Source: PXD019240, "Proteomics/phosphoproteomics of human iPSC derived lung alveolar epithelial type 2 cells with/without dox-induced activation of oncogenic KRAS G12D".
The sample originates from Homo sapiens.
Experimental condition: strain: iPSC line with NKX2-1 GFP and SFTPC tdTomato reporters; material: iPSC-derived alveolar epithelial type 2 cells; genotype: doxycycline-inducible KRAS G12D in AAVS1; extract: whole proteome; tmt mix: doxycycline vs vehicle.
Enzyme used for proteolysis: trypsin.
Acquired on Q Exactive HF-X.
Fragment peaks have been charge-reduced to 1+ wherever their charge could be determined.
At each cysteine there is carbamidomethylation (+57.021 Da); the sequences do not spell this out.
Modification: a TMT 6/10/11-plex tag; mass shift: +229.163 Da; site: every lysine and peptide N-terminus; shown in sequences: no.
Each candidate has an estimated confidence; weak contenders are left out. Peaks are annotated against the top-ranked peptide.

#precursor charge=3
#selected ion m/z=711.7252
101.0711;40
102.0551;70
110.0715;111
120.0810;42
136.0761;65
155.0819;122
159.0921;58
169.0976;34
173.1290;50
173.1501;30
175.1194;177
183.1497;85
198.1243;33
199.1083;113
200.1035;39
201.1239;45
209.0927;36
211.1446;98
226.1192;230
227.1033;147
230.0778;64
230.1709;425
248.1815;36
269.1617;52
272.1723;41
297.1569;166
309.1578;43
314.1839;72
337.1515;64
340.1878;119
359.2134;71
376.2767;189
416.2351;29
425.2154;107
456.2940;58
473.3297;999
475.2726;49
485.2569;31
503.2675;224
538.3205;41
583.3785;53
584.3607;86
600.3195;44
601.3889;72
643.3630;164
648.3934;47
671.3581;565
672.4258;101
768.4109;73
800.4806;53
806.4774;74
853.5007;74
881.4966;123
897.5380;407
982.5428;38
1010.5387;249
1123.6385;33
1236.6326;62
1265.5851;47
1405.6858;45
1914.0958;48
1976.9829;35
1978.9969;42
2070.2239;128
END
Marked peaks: y1 at 376.2767, y2 at 473.3297, y3 at 601.3889, y4 at 672.4258, y6 at 800.4806, y7 at 897.5380, y9 at 1123.6385, b1 at 359.2134, b2 at 416.2351, b3 at 503.2675, b4 at 600.3195, b5 at 671.3581, b6 at 768.4109, b7 at 881.4966, b8 at 1010.5387, b10 at 1236.6326, y3-18 at 583.3785, y3-17 at 584.3607, b3-18 at 485.2569, a3 at 475.2726, a5 at 643.3630, a7 at 853.5007, a8 at 982.5428, internal PG at 155.0819, internal PA at 169.0976, internal PL-28 at 183.1497, internal QP-28 at 198.1243, internal EP-28 at 199.1083, internal AQ at 200.1035, internal EP-18 at 209.0927, internal PL at 211.1446, internal QP at 226.1192, internal EP at 227.1033, internal AQP at 297.1569, internal PLE at 340.1878, internal PGAAQ at 425.2154, imm. Q at 101.0711, imm. E at 102.0551, cleaved tag at 230.1709
Peptide: EGSPAPLEPEPGAAQPK - 99%
Modifications: only the fixed ones; Molecular formula: C89[13C]8H155N21[15N]2O30; Calculated mass: 2132.1519 Da; Protein: Forkhead box protein K2 (FOXK2, Q01167); Protein positions: 396-412